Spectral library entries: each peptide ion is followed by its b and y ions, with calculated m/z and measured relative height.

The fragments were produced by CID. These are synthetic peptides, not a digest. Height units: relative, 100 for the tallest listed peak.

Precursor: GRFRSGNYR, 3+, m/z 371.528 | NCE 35
169.595 1.3% y2 2+;
175.119 14.5% y1;
214.130 14.5% b2;
259.153 30.3% b4 2+;
298.643 7.9% y5 2+;
302.669 7.9% b5 2+;
331.180 3.9% b6 2+;
338.182 22.4% y2;
361.198 38.2% b3;
376.694 3.9% y6 2+;
388.202 42.1% b7 2+;
450.228 100.0% y7 2+;
452.225 15.8% y3;
469.733 32.9% b8 2+;
509.247 29.0% y4;
596.279 23.7% y5

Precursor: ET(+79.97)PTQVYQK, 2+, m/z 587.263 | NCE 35
275.171 15.0% y2;
311.064 13.0% b2;
432.235 56.0% y7 2+;
438.235 100.0% y3;
509.164 2.0% b4;
522.742 5.0% y8 2+;
537.303 93.0% y4;
637.223 2.0% b5;
665.362 24.0% y5;
736.291 2.0% b6;
766.409 4.0% y6;
863.462 38.0% y7;
1027.413 3.0% b8

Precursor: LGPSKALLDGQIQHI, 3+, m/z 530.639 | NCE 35
199.113 3.4% y3 2+;
242.150 3.4% b5 2+;
255.655 6.8% y4 2+;
268.166 5.1% b3;
269.161 25.4% y2;
319.685 8.5% y5 2+;
348.195 15.3% y6 2+;
355.198 3.4% b4;
390.753 11.9% b8 2+;
397.219 49.1% y3;
405.709 11.9% y7 2+;
448.266 13.6% b9 2+;
462.251 20.3% y8 2+;
476.777 22.0% b10 2+;
483.293 10.2% b5;
510.303 67.8% y4;
518.793 50.8% y9 2+;
540.806 25.4% b11 2+;
554.330 3.4% b6;
597.348 64.4% b12 2+;
618.359 3.4% y11 2+;
638.362 11.9% y5;
661.875 52.5% y12 2+;
667.414 22.0% b7;
695.383 100.0% y6;
710.401 6.8% y13 2+;
729.907 61.0% b14 2+;
738.912 8.5% y14 2+;
780.498 16.9% b8;
810.410 13.6% y7;
895.525 10.2% b9;
952.546 1.7% b10;
1080.605 5.1% b11

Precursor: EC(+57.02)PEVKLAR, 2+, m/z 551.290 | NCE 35
175.119 4.3% y1;
244.171 8.7% y4 2+;
246.156 4.3% y2;
290.081 21.7% b2;
359.240 10.9% y3;
406.753 76.1% y7 2+;
464.234 4.3% b8 2+;
487.335 84.8% y4;
516.176 6.5% b4;
586.404 17.4% y5;
615.244 4.3% b5;
715.446 4.3% y6;
812.499 100.0% y7;
856.423 2.2% b7;
927.460 4.3% b8;
972.530 6.5% y8

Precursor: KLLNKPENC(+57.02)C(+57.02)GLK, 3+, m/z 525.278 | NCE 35
235.160 5.0% b4 2+;
242.186 15.0% b2;
260.197 2.0% y2;
299.208 9.0% b5 2+;
317.218 3.0% y3;
319.143 2.0% y5 2+;
347.734 2.0% b6 2+;
355.270 5.0% b3;
376.165 5.0% y6 2+;
412.255 10.0% b7 2+;
440.686 4.0% y7 2+;
469.313 41.0% b4;
477.249 13.0% y4;
489.213 77.0% y8 2+;
549.292 3.0% b9 2+;
553.260 61.0% y9 2+;
597.408 8.0% b5;
610.282 100.0% y10 2+;
629.308 8.0% b10 2+;
637.280 19.0% y5;
657.818 23.0% b11 2+;
666.824 43.0% y11 2+;
694.461 7.0% b6;
714.360 21.0% b12 2+;
723.366 5.0% y12 2+;
751.323 18.0% y6;
823.504 3.0% b7;
880.365 4.0% y7;
977.418 40.0% y8

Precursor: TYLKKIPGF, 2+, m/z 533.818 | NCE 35
166.086 9.0% y1;
223.108 5.0% y2;
253.652 1.0% b4 2+;
265.118 38.0% b2;
320.160 100.0% y3;
345.221 2.0% y6 2+;
378.202 14.0% b3;
401.763 73.0% y7 2+;
422.768 11.0% b7 2+;
433.245 13.0% y4;
451.279 31.0% b8 2+;
483.295 46.0% y8 2+;
506.297 14.0% b4;
561.340 28.0% y5;
634.392 15.0% b5;
689.434 50.0% y6;
747.476 82.0% b6;
802.519 70.0% y7;
844.529 4.0% b7;
901.551 8.0% b8

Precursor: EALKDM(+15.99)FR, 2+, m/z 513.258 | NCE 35
175.119 3.8% y1;
201.087 11.5% b2;
314.171 3.8% b3;
322.187 7.7% y2;
356.676 28.9% y5 2+;
413.218 67.3% y6 2+;
442.266 7.7% b4;
448.737 61.5% y7 2+;
469.223 42.3% y3;
557.293 19.2% b5;
584.250 100.0% y4;
712.345 50.0% y5;
825.429 15.4% y6;
851.397 3.8% b7

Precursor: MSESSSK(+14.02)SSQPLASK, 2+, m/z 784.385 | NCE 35
234.145 8.0% y2;
305.182 15.0% y3;
418.266 5.0% y4;
435.154 1.0% b4;
480.280 2.0% y9 2+;
515.319 60.0% y5;
522.186 2.0% b5;
523.796 2.0% y10 2+;
527.229 2.0% b10 2+;
567.312 10.0% y11 2+;
575.756 7.0% b11 2+;
609.218 2.0% b6;
610.828 62.0% y12 2+;
632.298 5.0% b12 2+;
643.377 3.0% y6;
667.816 8.0% b13 2+;
675.349 13.0% y13 2+;
711.332 5.0% b14 2+;
718.865 15.0% y14 2+;
730.409 7.0% y7;
751.329 15.0% b7;
817.441 27.0% y8;
838.361 10.0% b8;
925.393 8.0% b9;
959.552 9.0% y9;
1046.584 11.0% y10;
1053.452 100.0% b10;
1133.616 12.0% y11;
1150.505 3.0% b11;
1220.648 5.0% y12;
1263.589 30.0% b12;
1334.626 46.0% b13;
1349.691 2.0% y13;
1421.658 13.0% b14;
1436.723 1.0% y14

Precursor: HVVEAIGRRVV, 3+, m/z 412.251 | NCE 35
237.135 11.0% b2;
336.203 3.0% b3;
373.256 1.0% y3;
385.753 19.0% y7 2+;
450.275 13.0% y8 2+;
465.246 3.0% b4;
499.809 100.0% y9 2+;
536.283 3.0% b5;
549.343 33.0% y10 2+

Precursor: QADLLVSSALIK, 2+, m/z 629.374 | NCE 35
200.103 9.0% b2;
260.197 6.0% y2;
315.130 19.0% b3;
373.281 7.0% y3;
428.214 17.0% b4;
444.318 12.0% y4;
529.826 4.0% y10 2+;
531.350 24.0% y5;
541.298 36.0% b5;
565.345 3.0% y11 2+;
618.382 75.0% y6;
640.366 15.0% b6;
717.451 100.0% y7;
727.398 11.0% b7;
814.430 6.0% b8;
830.535 61.0% y8;
885.468 4.0% b9;
943.619 15.0% y9;
998.552 9.0% b10;
1058.646 48.0% y10;
1111.636 15.0% b11